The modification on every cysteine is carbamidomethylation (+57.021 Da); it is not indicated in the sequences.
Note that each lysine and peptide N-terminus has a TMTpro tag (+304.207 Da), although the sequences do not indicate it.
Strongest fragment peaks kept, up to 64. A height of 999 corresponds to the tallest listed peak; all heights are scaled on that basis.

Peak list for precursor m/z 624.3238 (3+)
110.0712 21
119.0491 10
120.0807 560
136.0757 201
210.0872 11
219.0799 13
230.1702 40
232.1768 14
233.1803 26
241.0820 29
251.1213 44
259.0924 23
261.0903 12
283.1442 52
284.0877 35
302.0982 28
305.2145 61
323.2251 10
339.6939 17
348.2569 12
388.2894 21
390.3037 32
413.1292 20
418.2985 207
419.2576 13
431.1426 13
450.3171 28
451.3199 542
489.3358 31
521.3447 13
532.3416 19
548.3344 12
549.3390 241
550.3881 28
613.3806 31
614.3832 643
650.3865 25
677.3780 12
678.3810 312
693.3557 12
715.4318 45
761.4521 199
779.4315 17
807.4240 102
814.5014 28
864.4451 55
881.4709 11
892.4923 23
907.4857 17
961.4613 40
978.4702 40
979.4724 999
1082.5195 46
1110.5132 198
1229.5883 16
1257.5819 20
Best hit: LMEEGDMFYK
Probability: 0.99
Mods: only the fixed ones
Theoretical neutral mass: 1869.9502 Da
Precursor mass error: -0.3 ppm
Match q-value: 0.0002
Organism: Rattus norvegicus
Neutral mass: 1869.950 Da
Residues whose order the peaks leave open: none
Peak assignments: 120.0807 imm(F); 136.0757 imm(Y); 241.0820 int. EE-H2O; 259.0924 int. EE; 261.0903 int. ME; 284.0877 int. EGD-H2O; 302.0982 int. EGD; 305.2145 cleaved tag; 390.3037 a1; 418.2985 b1; 431.1426 int. EEGD; 451.3199 y1; 521.3447 a2; 549.3390 b2; 614.3832 y2; 650.3865 a3; 678.3810 b3; 761.4521 y3; 779.4315 a4; 807.4240 b4; 864.4451 b5; 892.4923 y4; 961.4613 b6-H2O; 979.4724 b6; 1082.5195 a7; 1110.5132 b7; 1229.5883 a8; 1257.5819 b8

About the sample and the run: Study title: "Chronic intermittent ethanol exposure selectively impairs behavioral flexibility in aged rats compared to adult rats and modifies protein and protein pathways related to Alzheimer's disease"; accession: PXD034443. Organism(s): Rattus norvegicus. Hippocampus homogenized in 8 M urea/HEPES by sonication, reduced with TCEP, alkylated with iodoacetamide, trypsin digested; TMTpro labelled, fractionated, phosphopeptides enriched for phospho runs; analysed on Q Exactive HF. Sample conditions: material: hippocampus; time: aged (70 weeks old at start); tmt mix: ethanol gavage and water gavage rats; fraction: 1. Digestion of the proteins employed trypsin. MS/MS acquired on Q Exactive HF.